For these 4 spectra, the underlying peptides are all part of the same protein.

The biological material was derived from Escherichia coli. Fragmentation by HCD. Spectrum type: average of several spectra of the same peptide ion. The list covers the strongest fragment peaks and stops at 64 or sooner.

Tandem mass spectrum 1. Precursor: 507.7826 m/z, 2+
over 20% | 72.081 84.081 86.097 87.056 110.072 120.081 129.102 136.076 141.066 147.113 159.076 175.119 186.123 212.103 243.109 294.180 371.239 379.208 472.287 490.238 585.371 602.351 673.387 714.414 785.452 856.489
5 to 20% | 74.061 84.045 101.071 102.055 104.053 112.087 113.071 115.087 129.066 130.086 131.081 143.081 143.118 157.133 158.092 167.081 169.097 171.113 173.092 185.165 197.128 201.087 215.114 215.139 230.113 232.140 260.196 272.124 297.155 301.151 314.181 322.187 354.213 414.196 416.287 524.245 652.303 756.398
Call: GTAAEITPVR (confidence 99%)
Peaks accounted for: 72.081 imm(V), 74.061 imm(T), 84.045 imm(E-18), 86.097 imm(L/I), 102.055 imm(E), 112.087 imm(R-17), 115.087 AA-28 internal, 131.081 a2, 141.066 b2-18, 143.081 AA internal, 158.092 y1-17, 159.076 b2, 173.092 TA internal, 175.119 y1, 197.128 PV internal, 201.087 AE internal, 212.103 b3-18, 215.139 IT internal, 230.113 b3, 272.124 AAE internal, 301.151 b4, 354.213 y3-17, 371.239 y3, 472.287 y4, 585.371 y5, 714.414 y6, 785.452 y7, 856.489 y8

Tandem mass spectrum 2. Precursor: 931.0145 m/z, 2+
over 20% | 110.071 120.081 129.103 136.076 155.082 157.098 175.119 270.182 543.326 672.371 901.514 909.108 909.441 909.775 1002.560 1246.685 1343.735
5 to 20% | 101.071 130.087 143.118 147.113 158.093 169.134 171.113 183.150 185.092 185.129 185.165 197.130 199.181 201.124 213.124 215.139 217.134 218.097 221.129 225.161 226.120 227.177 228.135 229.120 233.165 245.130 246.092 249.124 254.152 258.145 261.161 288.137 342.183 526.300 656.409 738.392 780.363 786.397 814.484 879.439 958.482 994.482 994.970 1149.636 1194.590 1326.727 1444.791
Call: GVLFTPPFTSSALPGITR (confidence 99%)
Peaks accounted for: 120.081 imm(F), 129.103 a2, 143.118 GI-28 internal, 155.082 PG internal, 157.098 b2, 158.093 y1-17, 171.113 GI internal, 175.119 y1, 185.129 AL internal, 197.130 IT-18 internal, 215.139 IT internal, 217.134 PF-28 internal, 221.129 FT-28 internal, 233.165 LF-28 internal, 245.130 PF internal, 249.124 FT internal, 261.161 LF internal, 270.182 b3, 342.183 PPF internal, 526.300 y5-17, 543.326 y5, 656.409 y6, 672.371 y13^2+, 814.484 y8, 901.514 y9, 1002.560 y10, 1149.636 y11, 1246.685 y12, 1343.735 y13, 1444.791 y14

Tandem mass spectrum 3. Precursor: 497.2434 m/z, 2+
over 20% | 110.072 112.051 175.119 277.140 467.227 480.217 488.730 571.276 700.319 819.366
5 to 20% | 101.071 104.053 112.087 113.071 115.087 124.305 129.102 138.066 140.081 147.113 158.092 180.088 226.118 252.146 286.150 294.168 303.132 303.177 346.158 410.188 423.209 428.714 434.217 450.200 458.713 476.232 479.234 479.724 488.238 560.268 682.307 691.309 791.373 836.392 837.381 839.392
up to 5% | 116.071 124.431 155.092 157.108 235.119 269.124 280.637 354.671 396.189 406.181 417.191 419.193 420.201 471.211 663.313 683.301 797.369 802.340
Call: HREHMQR (confidence 99%)
Peaks accounted for: 101.071 imm(Q), 104.053 imm(M), 110.072 imm(H), 112.087 imm(R-17), 157.108 y1-18, 158.092 y1-17, 175.119 y1, 277.140 b2-17, 280.637 b4^2+, 286.150 RE internal, 294.168 b2, 303.177 y2, 346.158 b5^2+, 406.181 b3-17, 410.188 b6^2+, 417.191 y3-17, 420.201 y6-17^2+, 423.209 b3, 428.714 y6^2+, 434.217 y3, 488.238 p-18^2+, 488.730 p-17^2+, 560.268 b4, 571.276 y4, 663.313 a5, 682.307 y5-18, 683.301 y5-18 13C, 691.309 b5, 700.319 y5, 791.373 a6, 802.340 b6-17, 819.366 b6, 839.392 y6-17

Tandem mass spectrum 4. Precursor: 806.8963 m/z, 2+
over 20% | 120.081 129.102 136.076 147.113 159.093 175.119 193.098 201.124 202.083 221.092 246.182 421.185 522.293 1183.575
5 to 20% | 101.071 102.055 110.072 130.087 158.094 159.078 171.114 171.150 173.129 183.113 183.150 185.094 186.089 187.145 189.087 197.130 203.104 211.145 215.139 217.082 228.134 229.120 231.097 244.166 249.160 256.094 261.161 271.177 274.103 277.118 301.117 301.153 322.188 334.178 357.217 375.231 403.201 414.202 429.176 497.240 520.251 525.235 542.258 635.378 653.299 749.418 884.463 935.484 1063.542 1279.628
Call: GYISEGAGENLFEVK (confidence 99%)
Peaks accounted for: 102.055 imm(E), 120.081 imm(F), 129.102 y1-18, 130.087 y1-17, 136.076 imm(Y), 147.113 y1, 173.129 IS-28 internal, 183.113 IS-18 internal, 186.089 GAG internal, 189.087 SE-28 internal, 193.098 a2, 201.124 IS internal, 217.082 SE internal, 221.092 b2, 228.134 NL internal, 229.120 EV internal, 246.182 y2, 256.094 SEG-18 internal, 261.161 LF internal, 274.103 SEG internal, 277.118 FE internal, 301.117 GEN internal, 334.178 b3, 357.217 y3-18, 403.201 b4-18, 414.202 GENL internal, 522.293 y4, 635.378 y5, 749.418 y6, 935.484 y8, 1063.542 y10, 1279.628 y12

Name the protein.
Branched-chain-amino-acid aminotransferase (ilvE, P0AB80).

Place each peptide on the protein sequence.
HREHMQR (54-60), GYISEGAGENLFEVK (190-204), GVLFTPPFTSSALPGITR (206-223), GTAAEITPVR (257-266).

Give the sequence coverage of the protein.
50/309 residues (16%).